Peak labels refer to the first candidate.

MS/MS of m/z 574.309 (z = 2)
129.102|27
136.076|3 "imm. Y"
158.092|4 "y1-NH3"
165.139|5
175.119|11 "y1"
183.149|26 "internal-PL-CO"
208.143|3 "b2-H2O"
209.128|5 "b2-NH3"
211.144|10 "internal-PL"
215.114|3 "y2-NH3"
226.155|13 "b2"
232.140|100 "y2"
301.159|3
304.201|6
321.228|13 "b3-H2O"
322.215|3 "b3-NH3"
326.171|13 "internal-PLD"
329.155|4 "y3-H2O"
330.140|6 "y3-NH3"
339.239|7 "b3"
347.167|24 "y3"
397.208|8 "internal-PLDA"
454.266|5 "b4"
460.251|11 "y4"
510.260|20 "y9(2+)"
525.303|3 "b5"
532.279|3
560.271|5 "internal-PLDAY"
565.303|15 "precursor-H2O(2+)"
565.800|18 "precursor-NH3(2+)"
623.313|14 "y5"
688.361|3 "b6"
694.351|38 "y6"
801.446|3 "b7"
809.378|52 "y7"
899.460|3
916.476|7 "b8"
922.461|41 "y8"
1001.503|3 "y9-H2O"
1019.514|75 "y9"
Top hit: KPLDAYLN[Deamidated]GR [almost certain]
Modifications: deamidation on N8 | Molecular formula: C51H82N14O16 | Monoisotopic mass: 1146.6033 Da | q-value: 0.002 | Neutral mass: 1146.603 Da

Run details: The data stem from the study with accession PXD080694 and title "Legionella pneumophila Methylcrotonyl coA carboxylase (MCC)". The study's record names Legionella pneumophila subsp. pneumophila and Legionella pneumophila subsp. pneumophila str. Philadelphia 1. Digestion of the proteins employed trypsin. The mass spectrometer was Orbitrap Exploris 240.